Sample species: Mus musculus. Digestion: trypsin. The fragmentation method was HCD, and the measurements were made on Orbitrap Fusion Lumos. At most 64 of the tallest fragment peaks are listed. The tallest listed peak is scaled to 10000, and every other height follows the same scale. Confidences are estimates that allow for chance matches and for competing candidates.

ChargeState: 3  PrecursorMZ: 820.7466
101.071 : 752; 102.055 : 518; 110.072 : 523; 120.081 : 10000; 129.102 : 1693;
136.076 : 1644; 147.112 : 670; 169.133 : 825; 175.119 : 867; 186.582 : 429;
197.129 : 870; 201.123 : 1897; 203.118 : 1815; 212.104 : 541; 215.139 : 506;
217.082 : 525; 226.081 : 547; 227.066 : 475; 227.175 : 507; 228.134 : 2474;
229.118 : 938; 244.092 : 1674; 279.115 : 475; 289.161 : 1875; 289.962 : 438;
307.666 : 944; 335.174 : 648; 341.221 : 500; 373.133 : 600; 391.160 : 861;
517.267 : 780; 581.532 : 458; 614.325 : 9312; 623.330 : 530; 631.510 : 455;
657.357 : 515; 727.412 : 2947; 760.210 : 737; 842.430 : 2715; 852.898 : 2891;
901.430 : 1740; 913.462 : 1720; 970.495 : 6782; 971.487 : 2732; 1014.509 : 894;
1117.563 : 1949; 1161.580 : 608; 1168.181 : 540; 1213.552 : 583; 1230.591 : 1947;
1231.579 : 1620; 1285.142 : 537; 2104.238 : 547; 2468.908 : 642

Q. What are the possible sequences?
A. INLSEQTDITDLFGADLPVEGGR
Probability correct: 99%

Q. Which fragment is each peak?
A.
101.071	Q immonium
102.055	E immonium
120.081	F immonium
169.133	internal PV-CO
175.119	y1
197.129	internal PV
201.123	internal LS
215.139	internal IT
217.082	internal SE
228.134	b2
229.118	internal DI
244.092	internal GAD
289.161	y3
307.666	y6²⁺
341.221	b3
391.160	internal FGAD
517.267	y5
614.325	y6
727.412	y7
842.430	y8
901.430	b8
970.495	y10
1014.509	b9
1117.563	y11
1213.552	b11-NH3
1230.591	b11

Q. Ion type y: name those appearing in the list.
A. y1, y3, y5, y6, y7, y8, y10 and y11.

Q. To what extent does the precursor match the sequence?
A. The m/z should be 820.7466 in theory, so the error is 0.0 ppm.